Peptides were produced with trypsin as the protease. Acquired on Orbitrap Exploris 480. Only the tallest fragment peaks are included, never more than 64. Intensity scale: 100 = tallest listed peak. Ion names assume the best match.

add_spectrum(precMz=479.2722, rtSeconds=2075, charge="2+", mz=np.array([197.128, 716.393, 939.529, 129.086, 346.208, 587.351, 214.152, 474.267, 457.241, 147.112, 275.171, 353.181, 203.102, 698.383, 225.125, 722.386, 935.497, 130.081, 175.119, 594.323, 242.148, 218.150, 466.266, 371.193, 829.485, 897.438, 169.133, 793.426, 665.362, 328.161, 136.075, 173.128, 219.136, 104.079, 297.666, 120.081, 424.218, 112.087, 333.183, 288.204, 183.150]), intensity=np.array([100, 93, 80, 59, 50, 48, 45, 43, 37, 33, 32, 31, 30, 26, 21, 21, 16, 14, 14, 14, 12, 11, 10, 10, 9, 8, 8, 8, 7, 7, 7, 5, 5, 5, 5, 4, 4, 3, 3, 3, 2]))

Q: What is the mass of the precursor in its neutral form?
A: 956.530 Da, i.e. (m/z − 1.00728) × 2.

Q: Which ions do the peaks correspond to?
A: {"y(7)": 716.393, "y(4)": 346.208, "y(6)": 587.351, "a(2)": 214.152, "y(5)": 474.267, "y(5)-NH3": 457.241, "y(1)": 147.112, "y(3)": 275.171, "b(3)-H2O": 353.181, "y(7)-H2O": 698.383, "b(2)-NH3": 225.125, "b(7)-H2O": 722.386, "b(5)-H2O": 594.323, "b(2)": 242.148, "y(2)": 218.150, "b(4)-H2O": 466.266, "b(3)": 371.193, "y(8)": 829.485, "b(8)-H2O": 793.426, "b(6)-H2O": 665.362, "internal QAGA": 328.161}

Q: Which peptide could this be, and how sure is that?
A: QIEIQAGAK
How sure: secure

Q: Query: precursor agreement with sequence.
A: The error is +0.8 ppm relative to the theoretical m/z of 479.2718.

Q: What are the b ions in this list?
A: b2 and b3.

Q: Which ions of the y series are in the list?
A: y1, y2, y3, y4, y5, y6, y7 and y8.